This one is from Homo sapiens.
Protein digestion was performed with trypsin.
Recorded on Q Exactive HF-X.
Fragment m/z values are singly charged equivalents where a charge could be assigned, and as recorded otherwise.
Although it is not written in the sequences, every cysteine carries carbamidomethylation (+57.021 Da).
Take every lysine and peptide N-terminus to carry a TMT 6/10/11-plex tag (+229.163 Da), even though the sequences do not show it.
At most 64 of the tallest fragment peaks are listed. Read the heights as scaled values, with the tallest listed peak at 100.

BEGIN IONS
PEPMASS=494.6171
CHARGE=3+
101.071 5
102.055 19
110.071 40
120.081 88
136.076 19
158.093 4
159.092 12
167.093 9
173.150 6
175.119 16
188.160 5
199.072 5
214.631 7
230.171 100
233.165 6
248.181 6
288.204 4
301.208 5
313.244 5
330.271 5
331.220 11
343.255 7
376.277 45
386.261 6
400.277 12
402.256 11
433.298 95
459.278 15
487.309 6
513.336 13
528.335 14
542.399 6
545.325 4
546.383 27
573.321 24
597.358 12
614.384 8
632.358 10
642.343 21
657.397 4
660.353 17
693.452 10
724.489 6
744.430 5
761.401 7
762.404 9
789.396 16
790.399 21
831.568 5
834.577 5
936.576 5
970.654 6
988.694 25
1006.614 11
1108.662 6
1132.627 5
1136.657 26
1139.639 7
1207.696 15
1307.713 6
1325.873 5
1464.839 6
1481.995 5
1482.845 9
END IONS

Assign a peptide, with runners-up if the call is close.
  TAGNSEFLGK (0.99)

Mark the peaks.
102.055 E immonium | 120.081 F immonium | 230.171 intact tag | 331.220 b(1) | 376.277 y(1) | 402.256 b(2) | 433.298 y(2) | 459.278 b(3) | 545.325 a(4) | 546.383 y(3) | 573.321 b(4) | 632.358 a(5) | 642.343 b(5)-18 | 660.353 b(5) | 693.452 y(4) | 761.401 a(6) | 789.396 b(6)